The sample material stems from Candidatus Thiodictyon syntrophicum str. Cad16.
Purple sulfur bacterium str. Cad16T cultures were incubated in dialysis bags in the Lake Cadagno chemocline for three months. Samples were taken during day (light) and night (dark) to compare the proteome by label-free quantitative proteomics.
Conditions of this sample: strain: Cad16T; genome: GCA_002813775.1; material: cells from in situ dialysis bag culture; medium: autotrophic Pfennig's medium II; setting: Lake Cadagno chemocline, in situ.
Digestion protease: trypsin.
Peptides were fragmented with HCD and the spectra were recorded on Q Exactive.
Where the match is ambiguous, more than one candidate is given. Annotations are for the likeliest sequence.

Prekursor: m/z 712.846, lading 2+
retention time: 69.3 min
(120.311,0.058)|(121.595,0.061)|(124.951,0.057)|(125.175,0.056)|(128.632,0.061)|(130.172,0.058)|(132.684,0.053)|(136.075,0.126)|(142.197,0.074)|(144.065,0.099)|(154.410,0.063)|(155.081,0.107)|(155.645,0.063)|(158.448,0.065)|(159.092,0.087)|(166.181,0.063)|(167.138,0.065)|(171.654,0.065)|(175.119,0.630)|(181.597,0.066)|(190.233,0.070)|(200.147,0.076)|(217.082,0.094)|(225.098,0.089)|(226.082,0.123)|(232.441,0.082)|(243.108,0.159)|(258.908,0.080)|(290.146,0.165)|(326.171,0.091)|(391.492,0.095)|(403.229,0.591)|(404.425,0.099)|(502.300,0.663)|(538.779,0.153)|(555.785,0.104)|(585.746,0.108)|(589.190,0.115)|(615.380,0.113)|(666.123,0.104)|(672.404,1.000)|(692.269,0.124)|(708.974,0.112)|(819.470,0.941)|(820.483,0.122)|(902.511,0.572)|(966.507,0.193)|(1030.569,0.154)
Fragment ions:
- y1 +R, 175.12
- y2 +D, 290.15
- y3 +L, 403.23
- y4 +V, 502.30
- y5 +L, 615.38
- y6 +G, 672.40
- y7 +F, 819.47
- y8 +M[Oxidation], 966.51
- b2 +DT, 217.08
- y8-CH4SO, 902.51
- y9-CH4SO, 1030.57
- y9-H2O 2+, 538.78
- b5-NH3, 589.19
- int. NQ, 243.11
Candidates:
* DTNQM[Oxidation]FGLVLDR, very strong, 99%
Calculated mass: 1423.6766 Da
Explained intensity: 66%
Backbone bonds with an ion: 9 of 11
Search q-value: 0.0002
Protein match: Hemerythrin-like domain-containing protein (THSYN_01150, A0A2K8U2Q8)
Taxon: Candidatus Thiodictyon